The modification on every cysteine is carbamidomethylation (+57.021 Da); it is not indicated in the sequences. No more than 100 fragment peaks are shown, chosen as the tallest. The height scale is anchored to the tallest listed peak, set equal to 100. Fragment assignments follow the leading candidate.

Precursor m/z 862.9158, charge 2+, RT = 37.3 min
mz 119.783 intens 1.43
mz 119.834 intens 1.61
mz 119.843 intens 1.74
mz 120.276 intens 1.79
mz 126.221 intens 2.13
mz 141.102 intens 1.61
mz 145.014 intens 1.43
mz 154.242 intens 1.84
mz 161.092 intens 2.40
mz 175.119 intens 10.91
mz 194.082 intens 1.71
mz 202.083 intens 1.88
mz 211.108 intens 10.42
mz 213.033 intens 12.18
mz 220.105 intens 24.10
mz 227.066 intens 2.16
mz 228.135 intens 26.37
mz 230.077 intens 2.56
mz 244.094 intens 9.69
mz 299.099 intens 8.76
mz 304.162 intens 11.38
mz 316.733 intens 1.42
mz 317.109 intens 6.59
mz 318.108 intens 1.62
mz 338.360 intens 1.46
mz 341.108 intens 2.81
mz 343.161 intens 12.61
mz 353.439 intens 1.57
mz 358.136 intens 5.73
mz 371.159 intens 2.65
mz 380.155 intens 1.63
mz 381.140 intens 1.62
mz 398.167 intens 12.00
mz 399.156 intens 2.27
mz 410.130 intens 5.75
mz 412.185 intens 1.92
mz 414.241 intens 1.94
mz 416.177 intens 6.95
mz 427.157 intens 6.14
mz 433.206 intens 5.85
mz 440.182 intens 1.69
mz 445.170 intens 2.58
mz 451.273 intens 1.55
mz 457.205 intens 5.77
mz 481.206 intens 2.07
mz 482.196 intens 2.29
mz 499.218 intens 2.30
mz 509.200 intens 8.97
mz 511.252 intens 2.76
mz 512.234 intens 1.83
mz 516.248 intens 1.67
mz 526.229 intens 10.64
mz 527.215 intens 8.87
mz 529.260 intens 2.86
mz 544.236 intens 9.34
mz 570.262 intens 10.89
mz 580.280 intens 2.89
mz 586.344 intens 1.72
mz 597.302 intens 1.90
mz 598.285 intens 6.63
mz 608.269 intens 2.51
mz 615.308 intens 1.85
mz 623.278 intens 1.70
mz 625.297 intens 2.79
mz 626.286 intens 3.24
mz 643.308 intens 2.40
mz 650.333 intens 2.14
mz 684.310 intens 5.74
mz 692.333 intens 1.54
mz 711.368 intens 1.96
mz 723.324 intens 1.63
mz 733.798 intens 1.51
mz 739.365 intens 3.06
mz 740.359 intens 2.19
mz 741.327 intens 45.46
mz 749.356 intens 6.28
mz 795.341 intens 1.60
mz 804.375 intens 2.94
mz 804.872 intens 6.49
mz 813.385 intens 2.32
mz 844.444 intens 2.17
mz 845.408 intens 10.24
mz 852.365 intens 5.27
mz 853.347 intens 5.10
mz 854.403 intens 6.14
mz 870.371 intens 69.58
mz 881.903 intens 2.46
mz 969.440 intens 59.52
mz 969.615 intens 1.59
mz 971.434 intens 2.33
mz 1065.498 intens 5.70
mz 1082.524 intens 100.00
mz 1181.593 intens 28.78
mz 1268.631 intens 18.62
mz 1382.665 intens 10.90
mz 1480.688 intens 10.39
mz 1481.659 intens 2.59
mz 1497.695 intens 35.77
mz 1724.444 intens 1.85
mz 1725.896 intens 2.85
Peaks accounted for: y1 +R = 175.119, y2 +E = 304.162, y3 +E = 433.206, y4 +H = 570.262, y5 +N = 684.310, y6 +G = 741.327, y7 +E = 870.371, y8 +V = 969.440, y9 +L = 1082.524, y10 +V = 1181.593, y11 +S = 1268.631, y12 +N = 1382.665, y13 +D = 1497.695, y13++ = 749.356, y14++ +Q = 813.385, b2 +VQ = 228.135, b3 +D = 343.161, b4 +N = 457.205, b5 +S = 544.236, b6 +V = 643.308, y3-NH3 = 416.177, y6-H2O = 723.324, y7-H2O = 852.365, y7-NH3 = 853.347, y9-NH3 = 1065.498, y14-H2O++ = 804.375, y14-NH3++ = 804.872, b2-NH3 = 211.108, b4-NH3 = 440.182, b5-H2O = 526.229, b5-NH3 = 527.215, b6-H2O = 625.297, b6-NH3 = 626.286, b7-NH3 = 739.365, a6 = 615.308, precursor-NH3++ = 854.403, internal-NS = 202.083, internal-DN = 230.077, internal-QD = 244.094, internal-DNS-H2O = 299.099, internal-DNS = 317.109, internal-QDN = 358.136, internal-QDNS = 445.170
Candidate: VQDNSVLVEGNHEER
Assignment confidence: 99%
Also possible: nothing close
Mods: none | Formula: C70H113N23O28 | Calculated monoisotopic mass: 1723.8125 Da | Intensity explained: 76% | Backbone bonds with an ion: 14 of 14 | Protein match: Heat shock protein 23 (Hsp23, P02516) | Location: 89-103 | Protein's organism: Drosophila melanogaster

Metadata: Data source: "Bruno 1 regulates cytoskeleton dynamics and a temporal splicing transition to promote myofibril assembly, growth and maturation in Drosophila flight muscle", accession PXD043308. Sample organism: Drosophila melanogaster. The study examines how the CELF family RNA-binding protein Bruno 1 (Bru1) controls myofibril assembly, growth and maturation and a developmental splicing transition in Drosophila indirect flight muscle. Whole-proteome label-free mass spectrometry compared control (w1118) and bru1 mutant (bru1M2) flight muscle at 72 h after puparium formation and in 1-day adults, with 4 biological replicates per genotype, alongside mRNA-Seq. Sample conditions: material: flight muscle. The digestion used trypsin. Fragmentation: HCD; instrument: Q Exactive HF.